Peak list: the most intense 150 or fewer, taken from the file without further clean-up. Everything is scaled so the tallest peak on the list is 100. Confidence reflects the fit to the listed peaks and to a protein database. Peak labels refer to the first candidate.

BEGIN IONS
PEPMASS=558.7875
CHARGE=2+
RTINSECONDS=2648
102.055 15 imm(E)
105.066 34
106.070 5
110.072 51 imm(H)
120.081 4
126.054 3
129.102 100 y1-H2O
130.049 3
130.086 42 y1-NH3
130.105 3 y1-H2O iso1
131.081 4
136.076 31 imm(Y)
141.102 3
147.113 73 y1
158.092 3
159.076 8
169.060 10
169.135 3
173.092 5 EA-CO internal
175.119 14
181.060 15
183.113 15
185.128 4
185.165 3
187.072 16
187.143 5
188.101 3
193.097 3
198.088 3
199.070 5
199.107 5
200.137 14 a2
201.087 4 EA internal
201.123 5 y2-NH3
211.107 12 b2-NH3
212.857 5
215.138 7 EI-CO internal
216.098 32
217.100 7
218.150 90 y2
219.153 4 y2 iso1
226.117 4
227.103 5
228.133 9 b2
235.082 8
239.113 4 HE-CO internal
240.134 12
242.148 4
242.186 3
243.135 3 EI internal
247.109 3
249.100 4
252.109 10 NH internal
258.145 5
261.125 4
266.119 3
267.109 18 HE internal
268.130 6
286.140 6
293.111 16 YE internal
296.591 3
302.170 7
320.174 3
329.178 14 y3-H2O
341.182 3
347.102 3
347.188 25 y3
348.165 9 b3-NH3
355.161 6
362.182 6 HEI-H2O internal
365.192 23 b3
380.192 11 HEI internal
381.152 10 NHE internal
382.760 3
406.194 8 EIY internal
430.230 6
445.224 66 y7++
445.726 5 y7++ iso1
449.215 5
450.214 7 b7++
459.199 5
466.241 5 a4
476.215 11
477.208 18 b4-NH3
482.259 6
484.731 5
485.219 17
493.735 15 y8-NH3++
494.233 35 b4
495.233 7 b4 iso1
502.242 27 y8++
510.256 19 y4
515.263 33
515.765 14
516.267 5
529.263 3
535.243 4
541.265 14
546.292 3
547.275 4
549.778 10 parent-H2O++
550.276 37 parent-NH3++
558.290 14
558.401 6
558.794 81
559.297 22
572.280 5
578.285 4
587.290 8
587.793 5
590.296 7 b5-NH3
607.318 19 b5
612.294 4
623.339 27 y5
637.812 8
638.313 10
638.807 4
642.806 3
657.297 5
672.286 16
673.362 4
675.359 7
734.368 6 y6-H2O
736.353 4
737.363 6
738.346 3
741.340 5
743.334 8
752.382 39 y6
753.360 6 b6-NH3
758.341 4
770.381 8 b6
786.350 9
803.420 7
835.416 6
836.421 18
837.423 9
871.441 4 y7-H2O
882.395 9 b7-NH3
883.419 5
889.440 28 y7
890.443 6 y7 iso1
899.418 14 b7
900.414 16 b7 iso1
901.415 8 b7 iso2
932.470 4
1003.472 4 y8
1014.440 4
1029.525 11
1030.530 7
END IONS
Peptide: LNHEIYEAK
Posterior probability: 99%
Mods: none | Precursor error: -0.6 ppm | Matched intensity: 59% | Organism: Mus musculus | Termini: one end was not made by the enzyme | Stretches of unproven order: none

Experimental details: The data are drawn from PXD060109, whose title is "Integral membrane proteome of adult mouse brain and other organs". The sample was prepared from Mus musculus. Sample details: genotype: wild type; material: intestine; extract: integral membrane fraction (carbonate-extracted); time: adult. Proteins were digested with trypsin.